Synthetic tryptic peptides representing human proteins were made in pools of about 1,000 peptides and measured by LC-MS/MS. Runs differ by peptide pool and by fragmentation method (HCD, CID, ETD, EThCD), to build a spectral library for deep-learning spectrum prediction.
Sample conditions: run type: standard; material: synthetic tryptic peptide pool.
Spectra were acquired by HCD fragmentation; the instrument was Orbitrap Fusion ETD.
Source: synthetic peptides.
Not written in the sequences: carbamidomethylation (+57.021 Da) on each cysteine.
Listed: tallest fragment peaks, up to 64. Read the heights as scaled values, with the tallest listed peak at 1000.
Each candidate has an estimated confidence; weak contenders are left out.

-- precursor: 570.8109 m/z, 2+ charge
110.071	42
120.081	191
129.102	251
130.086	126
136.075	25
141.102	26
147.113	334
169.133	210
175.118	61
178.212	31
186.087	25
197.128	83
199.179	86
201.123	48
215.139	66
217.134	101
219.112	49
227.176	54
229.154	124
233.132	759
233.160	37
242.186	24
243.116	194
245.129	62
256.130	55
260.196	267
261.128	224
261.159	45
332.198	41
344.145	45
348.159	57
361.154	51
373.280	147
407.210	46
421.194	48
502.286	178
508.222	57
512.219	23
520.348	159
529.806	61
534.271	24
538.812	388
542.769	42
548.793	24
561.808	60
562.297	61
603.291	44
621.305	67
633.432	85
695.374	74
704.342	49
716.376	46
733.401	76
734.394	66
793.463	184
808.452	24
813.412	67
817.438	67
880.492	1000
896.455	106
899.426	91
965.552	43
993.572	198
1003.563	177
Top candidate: M[Oxidation]LSCLFLLK (high, 99%)
Modifications: oxidation on M1; Elemental formula: C52H89N11O13S2; Calculated mass: 1139.6083 Da; Precursor mass error: -0.9 ppm; Matched intensity: 70%
Explained peaks: y1 = 147.113, y2 = 260.196, y3 = 373.280, y4 = 520.348, y5 = 633.432, y6 = 793.463, y7 = 880.492, y8 = 993.572, b2 = 261.128, b3 = 348.159, y1-H2O = 129.102, y1-NH3 = 130.086, y2-H2O = 242.186, b2-CH4SO = 197.128, b2-H2O = 243.116, b6-CH4SO = 704.342, b7-CH4SO = 817.438, a2 = 233.132, precursor-CH4SO(2+) = 538.812, precursor-H2O(2+) = 561.808, precursor-NH3(2+) = 562.297, internal LL-CO = 199.179, internal LS = 201.123, internal LL = 227.176, internal LF = 261.159, internal LSC = 361.154, internal CLF = 421.194, internal SCLF = 508.222, internal CLFL = 534.271, immonium F = 120.081